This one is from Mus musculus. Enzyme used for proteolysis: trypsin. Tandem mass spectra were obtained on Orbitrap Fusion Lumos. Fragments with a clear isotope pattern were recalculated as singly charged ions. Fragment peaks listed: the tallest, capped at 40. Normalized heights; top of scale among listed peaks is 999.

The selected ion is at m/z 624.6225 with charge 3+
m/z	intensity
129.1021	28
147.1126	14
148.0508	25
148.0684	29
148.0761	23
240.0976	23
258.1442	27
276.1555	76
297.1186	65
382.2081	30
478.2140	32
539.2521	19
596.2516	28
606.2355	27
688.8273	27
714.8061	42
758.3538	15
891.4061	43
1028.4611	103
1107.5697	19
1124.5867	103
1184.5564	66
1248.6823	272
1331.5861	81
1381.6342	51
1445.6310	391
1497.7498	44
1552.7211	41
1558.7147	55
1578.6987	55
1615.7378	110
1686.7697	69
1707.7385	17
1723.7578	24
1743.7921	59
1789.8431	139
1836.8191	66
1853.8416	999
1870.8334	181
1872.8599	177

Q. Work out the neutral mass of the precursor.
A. 1870.846 Da, found by subtracting 1.00728 from the m/z and multiplying the difference by 3.

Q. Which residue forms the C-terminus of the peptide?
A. K, lysine.

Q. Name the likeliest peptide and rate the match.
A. QGAGLNM[Oxidation]GVHNALDSDEK, 99%

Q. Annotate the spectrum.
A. 129.1021: y1-H2O, 147.1126: y1, 240.0976: b3-NH3, 258.1442: y2-H2O, 276.1555: y2, 478.2140: y4, 539.2521: b11-H2O²⁺, 688.8273: b14-H2O²⁺, 714.8061: y13-NH3²⁺, 891.4061: y8, 1028.4611: y9, 1184.5564: y11, 1331.5861: y12, 1381.6342: y13-CH4SO, 1445.6310: y13, 1558.7147: y14, 1578.6987: b16-H2O, 1615.7378: y15, 1686.7697: y16, 1707.7385: b17-H2O, 1743.7921: y17

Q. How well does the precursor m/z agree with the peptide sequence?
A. We calculate m/z 624.6233, so the error is -1.2 ppm.

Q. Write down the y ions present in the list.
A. y1, y2, y4, y8, y9, y11, y12, y13, y14, y15, y16 and y17.